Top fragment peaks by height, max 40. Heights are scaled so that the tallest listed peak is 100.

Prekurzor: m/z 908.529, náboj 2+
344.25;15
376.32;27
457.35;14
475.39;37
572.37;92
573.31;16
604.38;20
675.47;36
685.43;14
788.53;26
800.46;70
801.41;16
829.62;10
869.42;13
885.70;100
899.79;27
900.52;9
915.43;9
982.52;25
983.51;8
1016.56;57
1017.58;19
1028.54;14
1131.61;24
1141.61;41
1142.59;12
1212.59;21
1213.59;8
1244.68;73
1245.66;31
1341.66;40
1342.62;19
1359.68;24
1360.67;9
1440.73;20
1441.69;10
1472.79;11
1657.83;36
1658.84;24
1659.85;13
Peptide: (+229.16)-NLDLDS(+27.99)IIAEVK(+229.16)
Conf.: 90%
Monoisotopic mass: 1815.0395 Da
Explained intensity: 78%
Bond coverage: 11 of 11
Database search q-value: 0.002
Order not shown by the fragments: none
Marked peaks:
344.25  b1
376.32  y1
457.35  b2 or y2-H2O
475.39  y2
572.37  b3
573.31  b3 M+1
604.38  y3
675.47  y4
685.43  b4
788.53  y5
800.46  b5
801.41  b5 M+1
899.79  p-H2O 2+
915.43  b6
1016.56  y7
1017.58  y7 M+1
1028.54  b7
1131.61  y8
1141.61  b8
1142.59  b8 M+1
1212.59  b9
1213.59  b9 M+1
1244.68  y9
1245.66  y9 M+1
1341.66  b10
1342.62  b10 M+1
1359.68  y10
1360.67  y10 M+1
1440.73  b11
1441.69  b11 M+1
1472.79  y11

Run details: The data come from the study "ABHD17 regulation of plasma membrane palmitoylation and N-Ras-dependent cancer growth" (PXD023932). Organism(s): Homo sapiens. Sample conditions: strain: OCI-AML3; material: cells. Peptides were generated by digestion with trypsin. Fragmentation was carried out by CID. Fragments were measured at unit resolution, so match them within 0.5 m/z.